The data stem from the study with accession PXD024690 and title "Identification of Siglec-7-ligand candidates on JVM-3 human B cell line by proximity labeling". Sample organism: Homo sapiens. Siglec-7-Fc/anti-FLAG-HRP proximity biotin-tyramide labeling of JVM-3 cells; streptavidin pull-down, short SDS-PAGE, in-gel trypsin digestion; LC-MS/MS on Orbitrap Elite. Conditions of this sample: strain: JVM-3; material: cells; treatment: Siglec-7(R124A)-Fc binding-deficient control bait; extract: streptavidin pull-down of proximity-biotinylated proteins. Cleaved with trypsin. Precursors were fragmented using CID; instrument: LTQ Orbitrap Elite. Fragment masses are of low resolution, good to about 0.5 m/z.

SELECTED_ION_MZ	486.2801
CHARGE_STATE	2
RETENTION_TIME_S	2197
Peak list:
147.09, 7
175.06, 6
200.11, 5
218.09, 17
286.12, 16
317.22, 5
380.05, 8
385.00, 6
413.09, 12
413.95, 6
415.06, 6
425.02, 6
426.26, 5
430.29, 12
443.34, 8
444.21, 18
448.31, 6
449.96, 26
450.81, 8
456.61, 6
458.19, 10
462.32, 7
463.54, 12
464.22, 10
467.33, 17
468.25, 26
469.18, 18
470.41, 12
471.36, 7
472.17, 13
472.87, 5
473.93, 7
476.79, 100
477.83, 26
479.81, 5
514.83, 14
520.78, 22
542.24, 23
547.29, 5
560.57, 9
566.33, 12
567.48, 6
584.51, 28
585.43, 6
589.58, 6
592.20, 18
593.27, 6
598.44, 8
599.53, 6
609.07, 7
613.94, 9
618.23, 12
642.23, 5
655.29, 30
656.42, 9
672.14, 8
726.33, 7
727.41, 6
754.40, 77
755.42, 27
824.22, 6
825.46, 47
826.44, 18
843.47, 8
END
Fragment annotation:
147.09	y1 +K
218.09	y2 +A
317.22	y3 +V
430.29	y4 +L
413.09	b3 +[Formyl]-RVE
542.24	b4 +E
655.29	b5 +L
754.40	b6 +V
825.46	b7 +A
200.11	y2-H2O
476.79	parent-H2O²⁺
656.42	b5 isotope
755.42	b6 isotope
826.44	b7 isotope
Suggested sequence: [Formyl]-RVEELVAK
Confidence: 0.60